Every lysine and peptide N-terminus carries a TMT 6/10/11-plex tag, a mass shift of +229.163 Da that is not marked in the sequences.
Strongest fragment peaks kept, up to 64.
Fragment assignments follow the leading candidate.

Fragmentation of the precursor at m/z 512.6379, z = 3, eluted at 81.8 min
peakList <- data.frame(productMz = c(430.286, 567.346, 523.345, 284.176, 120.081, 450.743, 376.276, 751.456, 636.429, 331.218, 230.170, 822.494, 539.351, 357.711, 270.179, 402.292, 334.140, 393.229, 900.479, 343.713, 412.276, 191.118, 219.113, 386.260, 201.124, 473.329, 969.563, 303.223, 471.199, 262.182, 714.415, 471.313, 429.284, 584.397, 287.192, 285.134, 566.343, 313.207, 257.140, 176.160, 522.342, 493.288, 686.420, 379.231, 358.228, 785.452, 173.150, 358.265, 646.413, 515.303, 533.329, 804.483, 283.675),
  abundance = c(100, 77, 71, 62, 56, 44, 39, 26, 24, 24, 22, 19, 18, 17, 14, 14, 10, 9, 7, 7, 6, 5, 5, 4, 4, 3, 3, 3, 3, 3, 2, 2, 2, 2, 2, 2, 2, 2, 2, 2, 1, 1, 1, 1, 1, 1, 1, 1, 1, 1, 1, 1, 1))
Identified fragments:
430.286	b2
567.346	b3
523.345	y2
284.176	b3(2+)
120.081	immonium F
450.743	b6(2+)
376.276	y1
751.456	y4
636.429	y3
331.218	b1
230.170	cleaved tag
822.494	y5
539.351	a3
357.711	b4(2+)
402.292	a2
334.140	internal FAD
393.229	b5(2+)
900.479	b6
412.276	b2-H2O
191.118	internal FA-CO
219.113	internal FA
969.563	y6
303.223	a1
471.199	internal HFAD
714.415	b4
285.134	internal HF
257.140	internal HF-CO
686.420	a4
785.452	b5
358.265	y1-H2O
804.483	y5-H2O
Top hit: TVHFADIFK (near certain, 99%)
Mods: only the fixed ones
Chemical formula: C68[13C]8H116N14[15N]2O17
Monoisotopic mass: 1534.8913 Da
Error: +0.3 ppm
Explained intensity: 92%
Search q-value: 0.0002
Protein's organism: Drosophila melanogaster
Measured neutral mass: 1534.892 Da
Residues whose order the peaks leave open: none

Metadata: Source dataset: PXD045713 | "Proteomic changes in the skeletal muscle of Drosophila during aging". The biological source of the sample is Drosophila melanogaster. Digestion enzyme: trypsin. Tandem mass spectra were obtained on Orbitrap Fusion by means of HCD fragmentation.